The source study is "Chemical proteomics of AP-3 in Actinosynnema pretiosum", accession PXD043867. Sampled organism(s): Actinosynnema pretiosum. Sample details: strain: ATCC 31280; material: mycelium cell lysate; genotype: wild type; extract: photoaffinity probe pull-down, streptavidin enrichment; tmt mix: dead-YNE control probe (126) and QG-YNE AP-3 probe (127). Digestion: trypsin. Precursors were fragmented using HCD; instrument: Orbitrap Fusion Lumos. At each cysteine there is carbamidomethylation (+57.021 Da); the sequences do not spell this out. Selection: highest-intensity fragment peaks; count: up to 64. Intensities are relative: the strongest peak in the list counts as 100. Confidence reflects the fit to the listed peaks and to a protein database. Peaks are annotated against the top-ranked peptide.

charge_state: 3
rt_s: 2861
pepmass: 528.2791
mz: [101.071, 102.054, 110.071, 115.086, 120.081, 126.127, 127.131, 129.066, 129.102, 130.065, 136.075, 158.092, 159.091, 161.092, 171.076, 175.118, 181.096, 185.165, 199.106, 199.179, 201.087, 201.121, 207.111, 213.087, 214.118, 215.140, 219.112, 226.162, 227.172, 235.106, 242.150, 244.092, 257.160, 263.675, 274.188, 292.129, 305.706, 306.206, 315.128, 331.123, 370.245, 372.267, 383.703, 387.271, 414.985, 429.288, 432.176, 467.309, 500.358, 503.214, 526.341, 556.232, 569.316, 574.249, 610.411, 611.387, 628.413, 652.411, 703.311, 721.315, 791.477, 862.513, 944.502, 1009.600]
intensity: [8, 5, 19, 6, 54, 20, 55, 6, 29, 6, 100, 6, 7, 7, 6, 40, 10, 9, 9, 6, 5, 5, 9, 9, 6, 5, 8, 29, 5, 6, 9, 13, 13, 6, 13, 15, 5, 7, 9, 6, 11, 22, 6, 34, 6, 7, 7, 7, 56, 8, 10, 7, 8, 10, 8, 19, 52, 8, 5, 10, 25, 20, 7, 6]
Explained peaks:
175.118	y1
274.188	y2
387.271	y3
500.358	y4
628.413	y5
791.477	y6
862.513	y7
1009.600	y8
432.176	b4
503.214	b5
574.249	b6
721.315	b7
158.092	y1-17
257.160	y2-17
370.245	y3-17
611.387	y5-17
171.076	b2-18
556.232	b6-18
703.311	b7-18
161.092	a2
201.087	internal EA
207.111	internal AY-28
219.112	internal AF
235.106	internal AY
242.150	internal QL
244.092	internal NE
292.129	internal YQ
315.128	internal NEA
331.123	internal SNE
101.071	imm(Q)
102.054	imm(E)
120.081	imm(F)
136.075	imm(Y)
Assignment: TSNEAAFAYQLLVR (0.99)
Modified residues: none
Theoretical neutral mass: 1581.8151 Da
Matched intensity: 64%
Protein match: FdhF/YdeP family oxidoreductase (KCV87_14745, A0AA45LC62)
Protein positions: 168-181
Residues whose order the peaks leave open: T1-E4